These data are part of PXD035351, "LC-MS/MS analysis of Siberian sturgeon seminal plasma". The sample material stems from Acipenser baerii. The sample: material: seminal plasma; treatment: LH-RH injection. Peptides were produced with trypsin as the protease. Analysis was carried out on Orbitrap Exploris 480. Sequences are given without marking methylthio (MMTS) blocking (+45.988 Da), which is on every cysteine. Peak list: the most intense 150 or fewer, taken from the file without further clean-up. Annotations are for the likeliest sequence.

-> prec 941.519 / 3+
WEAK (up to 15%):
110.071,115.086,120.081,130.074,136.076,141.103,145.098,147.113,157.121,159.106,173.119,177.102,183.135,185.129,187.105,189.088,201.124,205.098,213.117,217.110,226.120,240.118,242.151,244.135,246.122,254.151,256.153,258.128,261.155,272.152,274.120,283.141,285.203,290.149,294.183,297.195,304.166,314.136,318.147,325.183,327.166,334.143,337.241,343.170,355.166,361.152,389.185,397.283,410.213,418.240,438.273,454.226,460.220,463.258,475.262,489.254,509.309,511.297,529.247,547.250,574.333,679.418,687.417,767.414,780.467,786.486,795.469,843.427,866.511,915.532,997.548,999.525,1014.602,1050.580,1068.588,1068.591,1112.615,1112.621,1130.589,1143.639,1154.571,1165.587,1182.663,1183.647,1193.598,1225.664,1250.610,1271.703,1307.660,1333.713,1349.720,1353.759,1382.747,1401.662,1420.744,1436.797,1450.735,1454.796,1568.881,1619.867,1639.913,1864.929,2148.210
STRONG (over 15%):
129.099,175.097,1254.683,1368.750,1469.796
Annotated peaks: 1368.75 y_12, 1469.80 y_13, 1254.68 b_13, 1143.64 y_10, 915.53 y_8, 1014.60 y_9, 1454.80 b_15, 226.12 int PQ, 687.42 y_6, 786.49 y_7, 999.53 b_10, 475.26 y_4, 389.19 b_3, 1183.65 b_12, 1271.70 y_11, 574.33 y_5, 997.55 y_19^2, 1353.76 b_14, 1568.88 y_14, 2148.21 y_21, 1068.59 b_21^2, 460.22 b_4, 187.11 b_2, 1112.62 b_11, 274.12 int W(ox)A, 185.13 int LA, 201.12 int VT, 547.25 b_5, 1436.80 b_15-H2O, 1639.91 y_15, 509.31 int PGGLLA, 438.27 int PGGLL, 242.15 int AAV, 327.17 int TPQ, 290.15 y_2, 767.41 b_16-H2O^2, 418.24 y_3, 529.25 b_5-H2O, 361.15 int W(ox)AS, 246.12 int W(ox)A-CO
Ranked matches:
1) SVW(ox)ASKPGGLLAAVTPQEVEVLVGKDR	fair
Observed mass: 2821.535 Da